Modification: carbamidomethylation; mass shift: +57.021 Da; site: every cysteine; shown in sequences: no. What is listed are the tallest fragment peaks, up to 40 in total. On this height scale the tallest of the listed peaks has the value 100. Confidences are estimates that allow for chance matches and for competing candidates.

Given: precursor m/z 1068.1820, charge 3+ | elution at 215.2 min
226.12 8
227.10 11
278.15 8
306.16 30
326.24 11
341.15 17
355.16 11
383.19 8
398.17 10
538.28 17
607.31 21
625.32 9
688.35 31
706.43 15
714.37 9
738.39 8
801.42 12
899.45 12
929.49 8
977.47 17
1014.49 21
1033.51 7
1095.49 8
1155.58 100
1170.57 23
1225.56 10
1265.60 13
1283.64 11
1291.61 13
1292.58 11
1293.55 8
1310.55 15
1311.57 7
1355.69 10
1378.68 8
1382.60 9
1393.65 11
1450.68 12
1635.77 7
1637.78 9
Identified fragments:
* 306.16 = y2
* 688.35 = y6
* 801.42 = y7
* 929.49 = y8
* 1155.58 = y10
* 1355.69 = y12
* 1310.55 = b12
* 355.16 = internal-PEQ
* 383.19 = internal-SPPT
* 538.28 = internal-PPTLE
* 625.32 = internal-PPTLES
Proposed sequence: LLQYGDM(+15.99)EEGASPPTLESLPEQLPVADMR
ID confidence: 0.90
Mods: oxidation on M7
Molecular formula: C138H220N34O49S2
Theoretical neutral mass: 3201.5210 Da
Bond coverage: 7 of 28
Protein's organism: Homo sapiens
Observed mass: 3201.524 Da
Order taken from the database: L1-S12, P13-E17, S18-L19, P20-E21, P24-D27, M28-R29

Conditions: The sample originates from Homo sapiens. The proteins underwent trypsin digestion. Which fragmentation method? HCD.